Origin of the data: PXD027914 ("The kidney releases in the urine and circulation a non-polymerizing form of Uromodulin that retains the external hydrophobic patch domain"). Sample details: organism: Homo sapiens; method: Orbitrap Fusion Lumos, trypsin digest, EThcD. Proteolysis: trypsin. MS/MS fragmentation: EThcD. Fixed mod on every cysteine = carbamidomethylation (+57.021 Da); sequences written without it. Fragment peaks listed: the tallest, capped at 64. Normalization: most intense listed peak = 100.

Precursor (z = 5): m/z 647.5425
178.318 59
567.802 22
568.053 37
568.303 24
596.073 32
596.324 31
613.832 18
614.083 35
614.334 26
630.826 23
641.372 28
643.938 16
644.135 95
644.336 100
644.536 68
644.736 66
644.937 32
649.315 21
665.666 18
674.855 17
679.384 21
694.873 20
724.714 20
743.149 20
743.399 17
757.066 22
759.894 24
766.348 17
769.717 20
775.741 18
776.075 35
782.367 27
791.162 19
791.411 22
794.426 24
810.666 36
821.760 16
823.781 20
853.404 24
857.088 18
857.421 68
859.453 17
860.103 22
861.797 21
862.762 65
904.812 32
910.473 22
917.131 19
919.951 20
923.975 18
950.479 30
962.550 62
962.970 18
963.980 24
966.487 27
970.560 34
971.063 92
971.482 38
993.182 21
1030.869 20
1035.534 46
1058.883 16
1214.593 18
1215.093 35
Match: QQIVTADHNVHKEQILNWLLANETYQK
How sure: almost certain, 99%
Modified residues: none; Chemical formula: C144H225N41O44; Monoisotopic mass: 3232.6629 Da; Bond coverage: 13 of 26; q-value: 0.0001; Order not fixed by the main ion series: I3-V4, T5-H8, N9-H11, Q14-W18, T24-Q26
Labelled peaks: 630.826 c11++ | 643.938 p-H2O^5 | 644.135 p-NH3^5 | 644.336 p-NH3^5 isotope | 644.536 p-NH3^5 2nd isotope | 644.736 p-NH3^5 3rd isotope | 694.873 c12++ | 724.714 c18+++ | 766.348 z6 | 775.741 z19+++ | 776.075 z19+++ isotope | 782.367 y6 | 794.426 b20+++ | 823.781 c21+++ | 853.404 y7 | 859.453 z14++ | 861.797 c22+++ | 904.812 c23+++ | 910.473 c8 | 917.131 z23+++ | 923.975 z15++ | 966.487 y8 | 993.182 y25+++ | 1035.534 c26+++